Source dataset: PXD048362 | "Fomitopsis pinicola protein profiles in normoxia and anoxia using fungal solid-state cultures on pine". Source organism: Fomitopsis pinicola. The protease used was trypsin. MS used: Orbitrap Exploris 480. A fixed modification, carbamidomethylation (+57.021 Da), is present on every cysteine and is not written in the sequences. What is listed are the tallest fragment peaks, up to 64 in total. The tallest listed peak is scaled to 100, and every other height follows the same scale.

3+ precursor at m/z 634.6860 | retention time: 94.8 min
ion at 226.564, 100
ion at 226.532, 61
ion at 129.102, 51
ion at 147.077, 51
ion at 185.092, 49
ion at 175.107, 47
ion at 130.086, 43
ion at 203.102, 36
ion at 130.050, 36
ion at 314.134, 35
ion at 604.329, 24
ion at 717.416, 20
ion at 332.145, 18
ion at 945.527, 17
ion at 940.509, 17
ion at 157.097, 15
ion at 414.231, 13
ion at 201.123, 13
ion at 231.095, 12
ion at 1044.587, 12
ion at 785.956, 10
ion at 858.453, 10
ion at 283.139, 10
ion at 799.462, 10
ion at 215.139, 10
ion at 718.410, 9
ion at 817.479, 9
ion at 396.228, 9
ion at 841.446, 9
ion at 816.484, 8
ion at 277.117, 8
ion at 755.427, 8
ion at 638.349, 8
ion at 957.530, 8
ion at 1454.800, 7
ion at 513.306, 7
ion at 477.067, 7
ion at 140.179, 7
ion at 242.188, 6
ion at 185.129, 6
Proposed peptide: TTEIGDKIVEVLKESLQ, 99%
PTMs: none | Molecular formula: C83H144N20O30 | Precursor error: +0.2 ppm | Matched intensity: 53% | Backbone bonds with an ion: 8 of 16 | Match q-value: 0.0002
Peak annotations:
- y(1)-NH3, 130.05
- y(1), 147.08
- a(2), 175.11
- b(2)-H2O, 185.09
- int. SL, 201.12
- b(2), 203.10
- int. TE, 231.10
- int. KI, 242.19
- b(3)-H2O, 314.13
- b(3), 332.15
- y(5), 604.33
- y(6), 717.42
- y(14)++, 785.96
- y(7)-NH3, 799.46
- y(7), 816.48
- b(8), 858.45
- b(9)-NH3, 940.51
- y(8), 945.53
- b(9), 957.53
- y(9), 1044.59